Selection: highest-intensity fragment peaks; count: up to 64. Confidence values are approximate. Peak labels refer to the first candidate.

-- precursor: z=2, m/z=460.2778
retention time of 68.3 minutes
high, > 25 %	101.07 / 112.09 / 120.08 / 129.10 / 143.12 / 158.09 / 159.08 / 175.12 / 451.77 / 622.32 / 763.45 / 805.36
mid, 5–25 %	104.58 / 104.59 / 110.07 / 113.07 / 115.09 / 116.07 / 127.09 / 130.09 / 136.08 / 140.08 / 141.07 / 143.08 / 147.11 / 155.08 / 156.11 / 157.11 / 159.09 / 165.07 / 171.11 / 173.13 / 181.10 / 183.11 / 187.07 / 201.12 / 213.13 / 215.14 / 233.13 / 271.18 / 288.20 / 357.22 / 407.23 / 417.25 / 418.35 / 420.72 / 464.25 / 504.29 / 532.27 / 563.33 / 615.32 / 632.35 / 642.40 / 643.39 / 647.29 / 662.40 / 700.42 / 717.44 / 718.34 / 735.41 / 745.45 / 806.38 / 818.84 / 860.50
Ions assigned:
175.12 → y1 +R
288.20 → y2 +L
563.33 → y4 +FQ
662.40 → y5 +V
763.45 → y6 +T
357.22 → b3 +RTV
504.29 → b4 +F
632.35 → b5 +Q
157.11 → y1-H2O
158.09 → y1-NH3
271.18 → y2-NH3
615.32 → b5-NH3
451.77 → p-NH3(2+)
101.07 → immonium Q
112.09 → immonium R-NH3
120.08 → immonium F
Top candidate: RTVFQLR
Confidence: 0.99
Elemental formula: C41H70N14O10 | Theoretical neutral mass: 918.5399 Da | Precursor error: +1.2 ppm | Share of listed intensity explained: 38% | Bond coverage: 6 of 6 | Species: Bordetella bronchiseptica | Precursor neutral mass: 918.541 Da | Stretches of unproven order: none

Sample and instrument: Sample species: Bordetella bronchiseptica. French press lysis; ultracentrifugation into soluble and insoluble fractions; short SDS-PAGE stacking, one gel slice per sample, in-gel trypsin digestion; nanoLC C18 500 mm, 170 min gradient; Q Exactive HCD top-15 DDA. Conditions of this sample: material: cells; medium: Stainer-Scholte medium. Proteolysis was carried out with trypsin. Instrument of acquisition: Q Exactive.